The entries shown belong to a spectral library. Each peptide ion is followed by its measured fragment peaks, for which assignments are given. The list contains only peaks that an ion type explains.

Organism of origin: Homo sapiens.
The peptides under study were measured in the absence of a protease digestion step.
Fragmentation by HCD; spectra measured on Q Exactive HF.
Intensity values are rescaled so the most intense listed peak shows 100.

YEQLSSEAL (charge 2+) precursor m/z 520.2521
86.097: 85 = imm L/I
101.072: 13 = imm Q
102.055: 25 = imm E
132.102: 100 = y1
136.076: 23 = imm Y
203.139: 33 = y2
293.113: 17 = b2
421.173: 25 = b3
Match confidence: 0.95